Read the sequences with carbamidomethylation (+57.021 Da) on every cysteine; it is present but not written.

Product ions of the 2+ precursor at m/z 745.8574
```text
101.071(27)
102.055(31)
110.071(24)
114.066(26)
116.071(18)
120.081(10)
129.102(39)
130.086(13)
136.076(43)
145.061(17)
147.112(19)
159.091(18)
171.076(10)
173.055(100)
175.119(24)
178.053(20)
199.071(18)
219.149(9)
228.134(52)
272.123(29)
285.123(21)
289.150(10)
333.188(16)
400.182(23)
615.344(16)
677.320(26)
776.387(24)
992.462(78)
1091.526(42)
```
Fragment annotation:
m/z 175.119: y1 +R
m/z 333.188: y3 +SA
m/z 677.320: y6 +TEN
m/z 776.387: y7 +V
m/z 992.462: y9 +SE
m/z 1091.526: y10 +V
m/z 173.055: b1 +(+43.01)-E
m/z 272.123: b2 +V
m/z 400.182: b3 +Q
m/z 145.061: a1
m/z 228.134: int VQ
m/z 101.071: imm Q
m/z 102.055: imm E
Likeliest peptide: (+43.01)-EVQVSEVTENSAR (high, 90%)
Formula: C59H99N19O26 | Bonds covered: 8 of 12 | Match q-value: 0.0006 | Protein's organism: Rattus norvegicus | Measured neutral mass: 1489.700 Da | Order not shown by the fragments: S5-E6, T8-N10, S11-A12

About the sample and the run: The analysed material came from Rattus norvegicus. Conditions of this sample: method: nanoLC-MS/MS, data-dependent acquisition, label-free. Digestion protease: trypsin.